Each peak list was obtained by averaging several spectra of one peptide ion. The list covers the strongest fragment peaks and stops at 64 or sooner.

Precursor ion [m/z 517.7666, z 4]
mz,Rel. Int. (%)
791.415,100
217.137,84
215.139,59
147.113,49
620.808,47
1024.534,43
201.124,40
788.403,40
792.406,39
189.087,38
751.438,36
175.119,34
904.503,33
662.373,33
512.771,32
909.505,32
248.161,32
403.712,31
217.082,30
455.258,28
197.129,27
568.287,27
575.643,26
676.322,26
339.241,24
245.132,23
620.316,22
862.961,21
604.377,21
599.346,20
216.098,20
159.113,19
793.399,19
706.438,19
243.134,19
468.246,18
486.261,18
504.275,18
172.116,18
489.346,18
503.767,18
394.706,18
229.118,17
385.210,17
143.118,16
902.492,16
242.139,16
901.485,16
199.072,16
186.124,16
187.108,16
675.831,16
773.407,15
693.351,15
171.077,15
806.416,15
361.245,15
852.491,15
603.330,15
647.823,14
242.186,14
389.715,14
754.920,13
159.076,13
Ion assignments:
- 147.113: y(1) +K
- 248.161: y(2) +T
- 361.245: y(3) +L
- 489.346: y(4) +K
- 604.377: y(5) +D
- 751.438: y(6) +F
- 852.491: y(7) +T
- 909.505: y(8) +G
- 455.258: y(8)(2+)
- 1024.534: y(9) +D
- 512.771: y(9)(2+)
- 620.808: y(11)(2+) +SQ[+0.9840]
- 242.186: b(2) +LK
- 599.346: b(5) +DLE
- 503.767: y(9)-18(2+)
- 568.287: y(10)-18(2+)
- 675.831: y(12)-18(2+)
- 676.322: y(12)-17(2+)
- 486.261: int KDLE
- 504.275: y(9)-18(2+) 13C
Proposed peptides:
1. LKDLETQSQ[+0.9840]DGTFDKLTK	0.65
2. LKDLETQ[+0.9840]SQDGTFDKLTK	0.35
The peaks do not settle the modification site.

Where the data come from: The biological source of the sample is Escherichia coli. Fragmentation: HCD.